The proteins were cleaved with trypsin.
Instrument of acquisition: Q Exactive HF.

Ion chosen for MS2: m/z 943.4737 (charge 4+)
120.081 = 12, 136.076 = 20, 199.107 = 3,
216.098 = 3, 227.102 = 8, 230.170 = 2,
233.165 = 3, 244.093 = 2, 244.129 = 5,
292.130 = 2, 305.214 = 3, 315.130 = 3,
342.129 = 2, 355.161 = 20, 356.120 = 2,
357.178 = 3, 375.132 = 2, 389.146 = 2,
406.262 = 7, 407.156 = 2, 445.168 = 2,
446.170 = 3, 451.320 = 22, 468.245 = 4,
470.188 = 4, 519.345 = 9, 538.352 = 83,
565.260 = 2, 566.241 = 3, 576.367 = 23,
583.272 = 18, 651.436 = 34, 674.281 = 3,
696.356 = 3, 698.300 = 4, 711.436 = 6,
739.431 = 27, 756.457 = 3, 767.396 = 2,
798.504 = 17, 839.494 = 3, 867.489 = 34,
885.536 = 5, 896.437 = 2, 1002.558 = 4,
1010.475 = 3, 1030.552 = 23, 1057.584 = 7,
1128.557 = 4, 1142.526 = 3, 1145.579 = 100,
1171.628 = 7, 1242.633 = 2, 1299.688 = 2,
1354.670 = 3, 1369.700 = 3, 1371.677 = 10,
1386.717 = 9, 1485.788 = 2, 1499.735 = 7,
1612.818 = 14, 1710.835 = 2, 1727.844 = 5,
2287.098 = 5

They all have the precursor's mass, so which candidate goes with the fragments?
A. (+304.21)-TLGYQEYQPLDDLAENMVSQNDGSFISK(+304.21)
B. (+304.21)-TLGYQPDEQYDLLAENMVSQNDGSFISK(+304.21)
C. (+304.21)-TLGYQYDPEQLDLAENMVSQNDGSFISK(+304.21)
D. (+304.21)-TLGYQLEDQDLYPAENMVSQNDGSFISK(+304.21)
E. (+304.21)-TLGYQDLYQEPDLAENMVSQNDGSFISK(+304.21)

Chosen: C ((+304.21)-TLGYQYDPEQLDLAENMVSQNDGSFISK(+304.21)). b and y ions with a match: 18 for A, 17 for B, 22 for C, 15 for D and 18 for E.

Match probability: 99%
Annotation: 1145.579 b7 | 538.352 y2 | 651.436 y3 | 867.489 b5 | 739.431 b4 | 576.367 b3 | 1030.552 b6 | 451.320 y1 | 136.076 Y immonium | 355.161 int. PEQ | 583.272 int. PEQLD | 798.504 y4 | 1612.818 b11 | 120.081 F immonium | 1371.677 b9 | 519.345 b2 | 1386.717 y10 | 227.102 int. PE | 1171.628 y8 | 406.262 b1 | 1057.584 y7 | 1499.735 b10 | 711.436 a4 | 885.536 y5 | 1727.844 b12 | 470.188 int. DPEQ | 1128.557 b7-NH3 | 1002.558 a6 | 468.245 int. PEQL | 216.098 int. SQ | 357.178 int. QLD | 696.356 int. PEQLDL | 1369.700 y10-NH3 | 839.494 a5 | 315.130 int. AEN | 199.107 int. PE-CO | 446.170 int. AENM | 305.214 cleaved tag | 375.132 int. ENM | 407.156 int. QYD | 1242.633 b8 | 292.130 int. YQ | 342.129 int. DPE | 244.093 int. EN | 445.168 int. SQND | 1485.788 y11 | 1299.688 y9